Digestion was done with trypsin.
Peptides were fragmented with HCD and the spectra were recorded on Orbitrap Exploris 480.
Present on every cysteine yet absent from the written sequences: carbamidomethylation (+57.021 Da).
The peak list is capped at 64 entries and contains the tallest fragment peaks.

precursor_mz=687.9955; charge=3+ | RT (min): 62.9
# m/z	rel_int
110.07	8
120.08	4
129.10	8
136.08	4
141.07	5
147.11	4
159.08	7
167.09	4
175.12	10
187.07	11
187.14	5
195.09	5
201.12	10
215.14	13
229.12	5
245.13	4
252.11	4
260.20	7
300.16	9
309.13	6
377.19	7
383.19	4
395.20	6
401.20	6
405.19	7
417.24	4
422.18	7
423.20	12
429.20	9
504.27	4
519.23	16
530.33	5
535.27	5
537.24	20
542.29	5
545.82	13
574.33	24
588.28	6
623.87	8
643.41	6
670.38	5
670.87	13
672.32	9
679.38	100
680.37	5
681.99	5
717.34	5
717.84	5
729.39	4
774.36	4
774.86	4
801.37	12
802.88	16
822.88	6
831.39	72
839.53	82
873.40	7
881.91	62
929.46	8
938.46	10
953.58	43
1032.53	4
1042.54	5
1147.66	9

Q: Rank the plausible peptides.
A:
1) ADLTGGNFDELKEHICSR: 99%

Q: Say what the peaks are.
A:
m/z 110.07: immonium H
m/z 120.08: immonium F
m/z 159.08: a2
m/z 175.12: y1
m/z 187.07: b2
m/z 300.16: b3
m/z 377.19: internal KEH-H2O
m/z 383.19: b4-H2O
m/z 395.20: internal KEH
m/z 401.20: b4
m/z 422.18: y3
m/z 535.27: y4
m/z 588.28: y15+++
m/z 672.32: y5
m/z 681.99: precursor-H2O+++
m/z 717.34: y11++
m/z 717.84: y11++ isotope
m/z 774.36: y12++
m/z 774.86: y12++ isotope
m/z 801.37: y6
m/z 802.88: y13++
m/z 822.88: y14-NH3++
m/z 831.39: y14++
m/z 873.40: y15-NH3++
m/z 881.91: y15++
m/z 929.46: y7
m/z 938.46: y16++
m/z 1042.54: y8
Further peaks fit a co-eluting peptide: EVGHNPVLLLER, charge 2, m/z 688.39; its peaks: b2 229.12, y3 417.24, b4 423.20, y4 530.33, b5 537.24, y5 643.41, y7 839.53, y8 953.58, y10 1147.66